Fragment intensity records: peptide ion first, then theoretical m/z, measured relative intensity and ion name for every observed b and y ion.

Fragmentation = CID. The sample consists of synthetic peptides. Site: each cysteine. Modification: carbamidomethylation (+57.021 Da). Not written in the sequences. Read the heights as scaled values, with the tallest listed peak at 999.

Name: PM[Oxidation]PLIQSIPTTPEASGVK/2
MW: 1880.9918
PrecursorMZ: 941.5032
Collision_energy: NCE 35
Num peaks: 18
455.232 50 b4
461.272 20 y5
568.316 90 b5
687.367 100 y7
696.375 90 b6
783.407 40 b7
788.415 20 y8
819.459 240 y16++
889.463 20 y9
892.977 20 y17++
896.491 200 b8
986.515 999 y10
1099.599 100 y11
1186.631 140 y12
1195.639 30 b11
1314.690 170 y13
1427.774 70 y14
1637.911 140 y16

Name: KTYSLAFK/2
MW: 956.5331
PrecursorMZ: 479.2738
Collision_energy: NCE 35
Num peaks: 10
147.113 30 y1
230.150 20 b2
294.181 60 y2
365.218 50 y3
565.334 80 y5
593.329 20 b5
664.366 60 b6
728.398 420 y6
811.435 210 b7
829.445 999 y7

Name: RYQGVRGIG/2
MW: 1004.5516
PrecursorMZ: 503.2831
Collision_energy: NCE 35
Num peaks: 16
189.123 40 y2
246.145 30 y3
302.664 20 b5++
320.172 100 b2
343.701 30 y7++
380.714 999 b6++
402.246 170 y4
409.225 460 b7++
425.233 130 y8++
448.230 320 b3
465.767 500 b8++
505.252 40 b4
558.336 270 y6
604.320 599 b5
686.394 320 y7
849.458 649 y8

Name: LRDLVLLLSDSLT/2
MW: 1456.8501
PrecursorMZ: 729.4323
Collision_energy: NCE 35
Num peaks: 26
233.150 20 y2
270.192 10 b2
320.182 20 y3
385.219 130 b3
412.274 10 b7++
435.209 40 y4
468.816 50 b8++
498.303 110 b4
512.332 40 b9++
522.241 280 y5
569.845 60 b10++
597.372 430 b5
613.361 999 b11++
635.325 400 y6
669.903 639 b12++
672.890 80 y12++
710.456 330 b6
748.409 150 y7
823.540 729 b7
861.493 230 y8
936.624 989 b8
960.561 30 y9
1023.656 180 b9
1138.683 90 b10
1225.715 200 b11
1338.799 30 b12

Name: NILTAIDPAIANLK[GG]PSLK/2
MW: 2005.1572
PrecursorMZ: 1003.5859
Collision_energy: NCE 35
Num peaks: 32
341.218 60 b3
347.229 10 y3
442.266 40 b4
444.282 350 y4
513.303 80 b5
626.387 140 b6
633.382 40 y11++
686.420 140 y5
690.896 10 y12++
741.414 140 b7
747.438 10 y13++
799.504 60 y6
833.480 40 y15++
838.467 20 b8
873.991 20 b16++
890.022 50 y16++
909.504 50 b9
913.547 150 y7
946.564 80 y17++
984.584 300 y8
1022.588 60 b10
1093.625 50 b11
1097.668 70 y9
1168.705 40 y10
1207.668 20 b12
1265.758 999 y11
1320.752 60 b13
1380.785 609 y12
1493.869 170 y13
1562.890 220 b14
1564.906 150 y14
1665.953 60 y15

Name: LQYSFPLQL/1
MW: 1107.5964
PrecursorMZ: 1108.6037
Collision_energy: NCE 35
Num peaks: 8
470.297 999 y4
617.366 180 y5
639.314 100 b5
704.398 70 y6
736.366 50 b6
849.451 120 b7
867.461 190 y7
977.509 310 b8

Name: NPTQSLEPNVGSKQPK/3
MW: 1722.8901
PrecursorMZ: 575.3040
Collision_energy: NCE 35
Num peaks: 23
212.103 120 b2
244.166 20 y2
250.663 90 y4++
313.151 40 b3
322.690 30 y6++
372.224 40 y3
441.209 50 b4
477.772 609 y9++
528.241 40 b5
542.293 290 y10++
587.351 20 y5
598.835 320 y11++
641.325 30 b6
642.351 999 y12++
644.373 180 y6
706.381 949 y13++
740.873 20 b14++
743.441 20 y7
756.904 430 y14++
770.368 100 b7
805.431 60 y15++
954.537 40 y9
981.464 40 b9

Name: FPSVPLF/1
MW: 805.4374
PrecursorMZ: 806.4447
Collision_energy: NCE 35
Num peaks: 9
245.128 50 b2
279.170 30 y2
332.160 60 b3
376.223 999 y3
431.229 539 b4
475.292 100 y4
528.282 70 b5
641.366 579 b6
659.376 150 y6

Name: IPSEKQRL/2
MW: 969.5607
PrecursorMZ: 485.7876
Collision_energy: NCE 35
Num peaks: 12
211.144 20 b2
288.203 10 y2
380.719 150 y6++
416.262 40 y3
420.240 100 b7++
427.219 20 b4
429.246 999 y7++
544.357 50 y4
555.314 20 b5
673.399 30 y5
760.431 110 y6
857.484 30 y7

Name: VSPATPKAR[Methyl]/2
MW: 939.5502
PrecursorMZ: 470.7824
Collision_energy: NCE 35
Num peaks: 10
187.108 10 b2
293.687 10 y5++
355.198 10 b4
377.732 999 y7++
421.248 120 y8++
456.245 20 b5
485.319 80 y4
586.367 40 y5
657.404 20 y6
754.457 70 y7

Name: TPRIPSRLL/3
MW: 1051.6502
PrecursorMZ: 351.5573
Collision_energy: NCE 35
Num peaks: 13
132.102 10 y1
199.108 10 b2
234.650 60 b4++
293.190 310 y5++
355.209 10 b3
401.287 10 y3
404.743 10 b7++
427.782 90 y7++
461.285 30 b8++
468.293 160 b4
476.309 999 y8++
488.319 90 y4
585.372 130 y5

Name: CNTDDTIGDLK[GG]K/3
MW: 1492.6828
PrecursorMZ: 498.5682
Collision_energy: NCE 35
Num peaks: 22
147.113 20 y1
251.671 70 y3++
275.081 40 b2
309.184 50 y4++
337.695 200 y5++
376.129 20 b3
389.251 130 y2
394.237 140 y6++
444.761 40 y7++
491.155 20 b4
502.335 30 y3
559.788 10 y9++
606.182 80 b5
610.312 70 y10++
617.362 220 y4
667.333 20 y11++
674.383 999 y5
707.230 370 b6
787.467 30 y6
820.314 40 b7
877.336 20 b8
992.363 30 b9

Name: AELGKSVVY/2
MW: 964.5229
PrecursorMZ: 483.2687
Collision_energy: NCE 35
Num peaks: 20
182.081 599 y1
201.087 250 b2
281.150 140 y2
298.176 20 y5++
314.171 100 b3
326.687 20 y6++
343.198 160 b7++
371.193 90 b4
383.229 210 y7++
392.732 669 b8++
447.750 400 y8++
467.250 90 y4
499.287 40 b5
586.320 10 b6
595.345 160 y5
652.366 260 y6
685.388 160 b7
765.451 819 y7
784.456 999 b8
894.493 10 y8

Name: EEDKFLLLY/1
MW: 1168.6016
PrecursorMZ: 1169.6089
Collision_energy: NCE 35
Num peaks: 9
374.119 20 b3
502.214 70 b4
649.283 70 b5
762.367 140 b6
796.497 40 y6
875.451 370 b7
911.524 50 y7
988.535 999 b8
1040.566 10 y8